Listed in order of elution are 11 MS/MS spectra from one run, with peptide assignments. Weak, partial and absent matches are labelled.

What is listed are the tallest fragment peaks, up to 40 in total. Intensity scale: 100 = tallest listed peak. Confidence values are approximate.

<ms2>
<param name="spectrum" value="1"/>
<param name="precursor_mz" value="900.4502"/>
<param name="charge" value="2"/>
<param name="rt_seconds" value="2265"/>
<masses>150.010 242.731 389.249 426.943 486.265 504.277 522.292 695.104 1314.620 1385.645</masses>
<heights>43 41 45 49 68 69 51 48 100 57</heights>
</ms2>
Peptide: KTGQAPGYSYTAAN[+0.9840]KNK
Match confidence: fair, 80%
Could also be: KTGQAPGYSYTAANKN[+0.9840]K (speculative, 5%)
The doubt is over which residue is modified.
Assigned peaks (first sequence): 389.249 [y3], 504.277 [y4], 1314.620 [y12], 1385.645 [y13], 486.265 [b5]

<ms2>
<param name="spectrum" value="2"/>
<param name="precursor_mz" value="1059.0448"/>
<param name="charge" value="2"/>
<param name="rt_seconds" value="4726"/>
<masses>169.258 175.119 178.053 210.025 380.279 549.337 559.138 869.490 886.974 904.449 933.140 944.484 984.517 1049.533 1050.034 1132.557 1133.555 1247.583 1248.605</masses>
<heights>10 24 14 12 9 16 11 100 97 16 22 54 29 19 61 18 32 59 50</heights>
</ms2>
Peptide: IDDLRYQIDDKPNNQIR via the M+1 peak
Match confidence: good, 90%
Stretches of unproven order: I1-D2, L4-Q7, I8-D9, K11-I16
Assigned peaks: 175.119 [y1], 869.490 [y7], 984.517 [y8], 886.974 [y14(2+)], 944.484 [y15(2+)], 904.449 [b7], 1132.557 [b9], 1247.583 [b10], 1049.533 [precursor-H2O(2+)], 1050.034 [precursor-NH3(2+)], 1133.555 [b9+i]

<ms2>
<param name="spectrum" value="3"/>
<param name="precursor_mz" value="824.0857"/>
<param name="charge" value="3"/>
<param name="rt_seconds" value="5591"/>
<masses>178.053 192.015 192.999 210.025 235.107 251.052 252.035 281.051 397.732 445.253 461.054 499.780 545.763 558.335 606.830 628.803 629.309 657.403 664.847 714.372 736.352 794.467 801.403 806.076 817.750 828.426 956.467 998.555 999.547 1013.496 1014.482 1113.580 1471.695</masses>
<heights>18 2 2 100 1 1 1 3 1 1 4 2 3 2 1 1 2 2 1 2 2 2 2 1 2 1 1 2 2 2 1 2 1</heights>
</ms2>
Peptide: RIC[+57.0215]NAVSPDKDVDGFHVINVGR via the M+2 peak
Match confidence: good, 90%
Stretches of unproven order: R1-V6, P8-D9, K10-D11, G14-F15, N19-R22
Assigned peaks: 445.253 [y4], 558.335 [y5], 657.403 [y6], 794.467 [y7], 397.732 [y7(2+)], 998.555 [y9], 499.780 [y9(2+)], 1113.580 [y10], 606.830 [y11(2+)], 714.372 [b6], 801.403 [b7], 1013.496 [b9], 628.803 [b11(2+)], 817.750 [precursor-NH3(3+)], 629.309 [b11(2+)+i]

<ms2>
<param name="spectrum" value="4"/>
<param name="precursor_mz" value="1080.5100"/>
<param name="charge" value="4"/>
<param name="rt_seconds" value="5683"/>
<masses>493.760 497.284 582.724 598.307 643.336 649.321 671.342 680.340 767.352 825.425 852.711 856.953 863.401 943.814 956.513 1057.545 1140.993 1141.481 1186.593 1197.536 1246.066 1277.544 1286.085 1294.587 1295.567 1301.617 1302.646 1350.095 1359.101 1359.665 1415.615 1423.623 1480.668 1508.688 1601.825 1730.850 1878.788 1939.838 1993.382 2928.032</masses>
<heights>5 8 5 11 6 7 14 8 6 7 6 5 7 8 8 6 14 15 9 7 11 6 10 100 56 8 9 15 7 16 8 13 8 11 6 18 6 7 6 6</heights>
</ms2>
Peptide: LAGSTRELQTSSAGLEEPPLPEDHQEEDDNLQRQQQGQS via the M+1 peak
Match confidence: good, 90%
Stretches of unproven order: L1-Q9, S11-A13, P21-D23, H24-D28, N30-S39
Assigned peaks: 1186.593 [y10], 1301.617 [y11], 1939.838 [y16], 1140.993 [y19(2+)], 1197.536 [y20(2+)], 1246.066 [y21(2+)], 1294.587 [y22(2+)], 863.401 [y22(3+)], 1359.101 [y23(2+)], 1423.623 [y24(2+)], 1508.688 [y26(2+)], 956.513 [b9], 1057.545 [b10], 1302.646 [b13], 1359.665 [b14], 680.340 [b14(2+)], 1601.825 [b16], 1730.850 [b17], 1286.085 [y22-NH3(2+)], 1350.095 [y23-H2O(2+)], 671.342 [b14-H2O(2+)], 649.321 [int PPLPED]

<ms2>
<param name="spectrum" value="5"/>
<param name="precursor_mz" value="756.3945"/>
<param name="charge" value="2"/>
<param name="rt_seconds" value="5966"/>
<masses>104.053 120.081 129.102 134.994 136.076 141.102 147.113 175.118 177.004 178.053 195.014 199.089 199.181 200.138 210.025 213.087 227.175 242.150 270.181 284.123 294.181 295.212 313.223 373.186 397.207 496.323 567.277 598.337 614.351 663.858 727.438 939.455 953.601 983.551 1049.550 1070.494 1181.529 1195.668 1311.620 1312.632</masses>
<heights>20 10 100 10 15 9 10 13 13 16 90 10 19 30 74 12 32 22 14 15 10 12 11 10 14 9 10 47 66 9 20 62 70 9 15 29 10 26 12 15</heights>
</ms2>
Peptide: AKLQMPFQSGEFK via the M+1 peak
Match confidence: firm, 99%
Stretches of unproven order: A1-K2, P6-Q8, S9-E11
Assigned peaks: 147.113 [y1], 294.181 [y2], 567.277 [y5], 939.455 [y8], 1070.494 [y9], 200.138 [b2], 313.223 [b3], 129.102 [y1-H2O], 1181.529 [y10-NH3], 295.212 [b3-H2O], 373.186 [int PFQ], 104.053 [M immonium], 120.081 [F immonium]

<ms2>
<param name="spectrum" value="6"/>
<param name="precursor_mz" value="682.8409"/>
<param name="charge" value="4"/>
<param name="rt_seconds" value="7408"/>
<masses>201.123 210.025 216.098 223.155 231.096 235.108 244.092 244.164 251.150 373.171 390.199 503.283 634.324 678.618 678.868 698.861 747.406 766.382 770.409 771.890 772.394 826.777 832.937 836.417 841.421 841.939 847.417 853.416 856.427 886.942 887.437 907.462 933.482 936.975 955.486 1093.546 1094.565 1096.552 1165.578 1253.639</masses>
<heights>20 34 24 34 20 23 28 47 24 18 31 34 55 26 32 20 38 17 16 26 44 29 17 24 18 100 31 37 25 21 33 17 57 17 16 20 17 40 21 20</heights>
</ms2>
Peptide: AVNEQGKEVTEFGNKYWLMLNEK via the M+1 peak
Match confidence: good, 95%
Stretches of unproven order: A1-Q5, G6-E8, F12-K15, N21-K23
Assigned peaks: 390.199 [y3], 503.283 [y4], 634.324 [y5], 747.406 [y6], 933.482 [y7], 1096.552 [y8], 771.890 [y12(2+)], 836.417 [y13(2+)], 886.942 [y14(2+)], 1093.546 [y18(2+)], 856.427 [b8], 955.486 [b9], 373.171 [y3-NH3], 772.394 [y12(2+)+i], 887.437 [y14(2+)+i]

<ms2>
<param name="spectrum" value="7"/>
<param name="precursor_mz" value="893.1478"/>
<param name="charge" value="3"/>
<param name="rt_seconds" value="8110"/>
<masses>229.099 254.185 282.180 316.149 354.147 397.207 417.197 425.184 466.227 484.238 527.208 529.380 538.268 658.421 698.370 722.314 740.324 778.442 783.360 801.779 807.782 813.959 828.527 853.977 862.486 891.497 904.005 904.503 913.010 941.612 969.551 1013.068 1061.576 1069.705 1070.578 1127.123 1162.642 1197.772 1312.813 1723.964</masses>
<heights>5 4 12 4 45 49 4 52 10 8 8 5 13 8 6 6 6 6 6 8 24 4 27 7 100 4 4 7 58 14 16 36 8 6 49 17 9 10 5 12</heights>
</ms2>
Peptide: C[+39.9949]IPALDSLTPANEDQKIGIEIIKR
Match confidence: fair, 70%
Assigned peaks: 529.380 [y4], 658.421 [y5], 828.527 [y7], 941.612 [y8], 1069.705 [y9], 1197.772 [y10], 778.442 [y13(2+)], 813.959 [y14(2+)], 1723.964 [y15], 862.486 [y15(2+)], 913.010 [y16(2+)], 969.551 [y17(2+)], 1013.068 [y18(2+)], 1070.578 [y19(2+)], 1127.123 [y20(2+)], 1162.642 [y21(2+)], 807.782 [y22(3+)], 354.147 [b3], 425.184 [b4], 538.268 [b5], 740.324 [b7], 853.977 [y15-NH3(2+)], 904.005 [y16-H2O(2+)], 904.503 [y16-NH3(2+)], 1061.576 [y19-H2O(2+)], 722.314 [b7-H2O], 229.099 [a2], 282.180 [int IPA], 316.149 [int LDS], 397.207 [int PALD], 417.197 [int DSLT], 484.238 [int PALDS], 527.208 [int PANED]

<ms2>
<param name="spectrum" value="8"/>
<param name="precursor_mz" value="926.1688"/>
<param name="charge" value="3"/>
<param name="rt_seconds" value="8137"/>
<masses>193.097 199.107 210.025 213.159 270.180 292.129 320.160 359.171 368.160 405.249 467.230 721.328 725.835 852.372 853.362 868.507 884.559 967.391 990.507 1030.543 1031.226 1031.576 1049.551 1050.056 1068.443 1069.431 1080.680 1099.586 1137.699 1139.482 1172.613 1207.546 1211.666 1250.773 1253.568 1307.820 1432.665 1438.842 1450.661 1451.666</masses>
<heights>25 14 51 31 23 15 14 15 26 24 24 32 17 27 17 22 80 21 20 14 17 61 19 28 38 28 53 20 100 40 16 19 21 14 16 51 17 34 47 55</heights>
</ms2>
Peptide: IVGYFVSGCDPSIMGIGPVPAISGALKK
Match confidence: good, 90%
Stretches of unproven order: I1-V2, F5-V6, S7-D10, P11-I13, M14-G15, P18-V19, P20-K28
Assigned peaks: 884.559 [y9], 1080.680 [y11], 1137.699 [y12], 1250.773 [y13], 1438.842 [y15], 868.507 [y18(2+)], 1049.551 [y22(2+)], 1172.613 [y24(2+)], 213.159 [b2], 270.180 [b3], 1207.546 [b12-H2O], 1451.666 [b14-H2O], 320.160 [int VGY], 359.171 [int MGIG], 368.160 [int GYF], 467.230 [int VGYF], 1050.056 [y22(2+)+i]

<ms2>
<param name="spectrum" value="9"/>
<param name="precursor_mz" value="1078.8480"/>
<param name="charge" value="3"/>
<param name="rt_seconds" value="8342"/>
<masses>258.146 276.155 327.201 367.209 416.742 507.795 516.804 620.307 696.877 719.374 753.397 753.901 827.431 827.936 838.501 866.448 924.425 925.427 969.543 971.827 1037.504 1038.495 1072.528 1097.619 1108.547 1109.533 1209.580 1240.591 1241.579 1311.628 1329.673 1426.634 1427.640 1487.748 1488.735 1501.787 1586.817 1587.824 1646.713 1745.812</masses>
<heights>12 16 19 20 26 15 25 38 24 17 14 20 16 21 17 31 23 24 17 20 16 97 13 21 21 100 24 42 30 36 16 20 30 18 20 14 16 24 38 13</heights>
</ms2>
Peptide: GSLIVEKIMQSSSEVGYDAMAGDFVNMVEK
Match confidence: good, 90%
Stretches of unproven order: G1-L3, I4-E14, G16-Y17, G22-D23, N26-V28, E29-K30
Assigned peaks: 276.155 [y2], 620.307 [y5], 719.374 [y6], 866.448 [y7], 1038.495 [y9], 1109.533 [y10], 1240.591 [y11], 1311.628 [y12], 1426.634 [y13], 1646.713 [y15], 1745.812 [y16], 258.146 [b3], 1427.640 [y13+i]

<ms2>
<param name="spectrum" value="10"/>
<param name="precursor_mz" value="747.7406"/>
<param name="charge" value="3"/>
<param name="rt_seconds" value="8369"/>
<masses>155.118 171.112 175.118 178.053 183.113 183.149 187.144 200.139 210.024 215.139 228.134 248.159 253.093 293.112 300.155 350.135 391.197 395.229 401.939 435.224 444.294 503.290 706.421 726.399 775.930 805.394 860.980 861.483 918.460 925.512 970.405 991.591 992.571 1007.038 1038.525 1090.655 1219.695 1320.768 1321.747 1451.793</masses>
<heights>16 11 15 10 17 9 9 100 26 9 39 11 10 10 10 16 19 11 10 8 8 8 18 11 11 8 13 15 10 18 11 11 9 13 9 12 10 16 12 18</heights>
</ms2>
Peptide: NLYEGLVMTEVQIQKVFTK via the M+1 peak
Match confidence: firm, 99%
Stretches of unproven order: N1-L2, G5-L6, Q12-V16, T18-K19
Assigned peaks: 248.159 [y2], 395.229 [y3], 991.591 [y8], 1090.655 [y9], 1219.695 [y10], 1320.768 [y11], 1451.793 [y12], 726.399 [y12(2+)], 775.930 [y13(2+)], 860.980 [y15(2+)], 925.512 [y16(2+)], 1007.038 [y17(2+)], 228.134 [b2], 391.197 [b3], 200.139 [a2], 171.112 [int GL], 293.112 [int YE], 300.155 [int EGL], 350.135 [int YEG], 861.483 [y15(2+)+i]

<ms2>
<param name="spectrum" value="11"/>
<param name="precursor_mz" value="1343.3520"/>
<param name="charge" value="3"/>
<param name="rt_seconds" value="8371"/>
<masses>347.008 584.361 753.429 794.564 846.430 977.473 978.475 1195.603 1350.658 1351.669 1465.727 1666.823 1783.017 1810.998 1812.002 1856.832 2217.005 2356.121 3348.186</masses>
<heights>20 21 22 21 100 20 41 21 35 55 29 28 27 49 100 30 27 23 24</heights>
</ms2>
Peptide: VAVLQALASTVNRDTTAVPYVFQDDPYLMPASSLESR via the M+3 peak
Match confidence: tentative, 50%
Could also be: VAVLQALASTVNRDTTAVPYVFQ[+0.9840]DDPYLMPASSLESR via the M+2 peak (speculative, 5%)
Either deamidation, or the instrument picked a heavier isotope.
Assigned peaks (first sequence): 846.430 [y8], 977.473 [y9], 1350.658 [y12], 1810.998 [b18], 978.475 [y9+i], 1351.669 [y12+i], 1812.002 [b18+i]

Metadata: The study's record names Homo sapiens and Mus musculus. Protease: trypsin. These spectra were measured on Q Exactive.